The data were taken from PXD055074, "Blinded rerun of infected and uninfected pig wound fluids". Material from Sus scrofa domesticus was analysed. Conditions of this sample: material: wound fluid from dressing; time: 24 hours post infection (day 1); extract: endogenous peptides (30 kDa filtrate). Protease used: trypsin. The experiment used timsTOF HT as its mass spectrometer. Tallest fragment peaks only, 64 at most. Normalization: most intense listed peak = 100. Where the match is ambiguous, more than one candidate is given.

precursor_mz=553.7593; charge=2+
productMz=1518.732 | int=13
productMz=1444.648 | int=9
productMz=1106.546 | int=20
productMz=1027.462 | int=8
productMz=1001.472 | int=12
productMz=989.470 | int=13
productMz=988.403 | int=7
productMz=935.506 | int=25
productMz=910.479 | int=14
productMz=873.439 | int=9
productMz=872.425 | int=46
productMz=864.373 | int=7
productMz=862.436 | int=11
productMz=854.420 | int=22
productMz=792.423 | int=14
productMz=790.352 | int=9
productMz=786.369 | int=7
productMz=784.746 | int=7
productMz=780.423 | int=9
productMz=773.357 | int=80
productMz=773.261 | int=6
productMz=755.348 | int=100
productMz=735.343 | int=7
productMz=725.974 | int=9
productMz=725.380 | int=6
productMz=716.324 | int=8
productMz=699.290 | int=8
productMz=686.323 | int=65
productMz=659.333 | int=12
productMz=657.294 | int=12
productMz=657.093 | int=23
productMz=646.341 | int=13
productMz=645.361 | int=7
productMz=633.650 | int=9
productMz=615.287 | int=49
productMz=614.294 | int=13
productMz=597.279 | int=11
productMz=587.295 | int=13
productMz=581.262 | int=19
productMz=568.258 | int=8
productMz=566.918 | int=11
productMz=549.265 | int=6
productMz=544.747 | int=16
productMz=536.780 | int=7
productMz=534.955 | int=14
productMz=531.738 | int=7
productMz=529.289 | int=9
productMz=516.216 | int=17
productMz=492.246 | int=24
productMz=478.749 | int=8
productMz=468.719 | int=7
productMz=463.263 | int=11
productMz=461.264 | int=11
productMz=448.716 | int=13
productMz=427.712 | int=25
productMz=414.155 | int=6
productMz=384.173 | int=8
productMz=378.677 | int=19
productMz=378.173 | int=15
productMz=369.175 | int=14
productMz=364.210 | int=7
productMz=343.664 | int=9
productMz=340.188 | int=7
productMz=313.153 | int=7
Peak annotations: 343.664 b7++ | 378.173 b8-H2O++ | 427.712 b9-H2O++ | 516.216 b5+ | 544.747 precursor-H2O++ | 587.295 a6+ | 597.279 b6-H2O+ | 615.287 b6+ | 686.323 b7+ | 735.343 y8+ | 755.348 b8-H2O+ | 773.357 b8+ | 854.420 b9-H2O+ | 872.425 b9+ | 1001.472 b10+
Call: HSFSGVASVES
Chance of being right: 0.99
Runners-up: none
Modifications: none
Error: +0.0 ppm
Matched intensity: 48%
Bonds covered: 7 of 10
Measured neutral mass: 1105.504 Da
Specificity: one end was not made by the enzyme
Order not fixed by the main ion series: H1-F3, S4-G5